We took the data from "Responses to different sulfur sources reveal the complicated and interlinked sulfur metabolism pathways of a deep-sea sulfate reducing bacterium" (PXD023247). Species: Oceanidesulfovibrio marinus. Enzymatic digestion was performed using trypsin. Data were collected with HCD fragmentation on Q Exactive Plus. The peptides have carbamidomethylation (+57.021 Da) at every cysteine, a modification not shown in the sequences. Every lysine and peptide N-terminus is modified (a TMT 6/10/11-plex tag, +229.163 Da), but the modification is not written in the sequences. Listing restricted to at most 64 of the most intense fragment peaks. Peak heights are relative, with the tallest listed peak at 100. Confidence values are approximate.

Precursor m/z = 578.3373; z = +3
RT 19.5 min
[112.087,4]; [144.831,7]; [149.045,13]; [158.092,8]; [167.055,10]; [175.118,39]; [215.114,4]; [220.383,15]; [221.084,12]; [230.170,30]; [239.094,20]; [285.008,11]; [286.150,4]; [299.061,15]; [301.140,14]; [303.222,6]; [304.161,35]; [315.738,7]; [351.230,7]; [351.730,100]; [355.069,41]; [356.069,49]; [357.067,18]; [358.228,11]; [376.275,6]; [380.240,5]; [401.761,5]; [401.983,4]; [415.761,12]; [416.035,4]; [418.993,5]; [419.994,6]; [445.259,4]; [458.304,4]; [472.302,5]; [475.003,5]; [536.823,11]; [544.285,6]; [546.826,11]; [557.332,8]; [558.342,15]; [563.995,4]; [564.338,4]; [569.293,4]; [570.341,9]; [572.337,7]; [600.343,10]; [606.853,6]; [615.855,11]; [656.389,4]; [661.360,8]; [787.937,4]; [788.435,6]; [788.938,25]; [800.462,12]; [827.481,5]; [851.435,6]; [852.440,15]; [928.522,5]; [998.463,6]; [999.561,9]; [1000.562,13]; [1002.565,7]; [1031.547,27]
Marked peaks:
| m/z | ion |
|---|---|
| 351.730 | b2²⁺ |
| 175.118 | y1 |
| 230.170 | tag ion |
| 1031.547 | y10 |
| 415.761 | b4²⁺ |
| 615.855 | b8²⁺ |
| 536.823 | b6²⁺ |
| 661.360 | y6 |
| 158.092 | y1-NH3 |
| 572.337 | b7²⁺ |
| 606.853 | b8-H2O²⁺ |
| 380.240 | b3²⁺ |
| 472.302 | b5²⁺ |
| 656.389 | b9-H2O²⁺ |
| 286.150 | y2-NH3 |
| 112.087 | immonium R-NH3 |
Best hit: KDGAIEASVTQR
How sure: very high
Lower-ranked matches: none found
Modified residues: only the fixed ones
Calculated mass: 1731.9885 Da
Mass error: +0.9 ppm
Matched intensity: 35%
Bonds covered: 8 of 11
Neutral mass: 1731.990 Da
Residues the ladder does not order: K1-D2, V9-Q11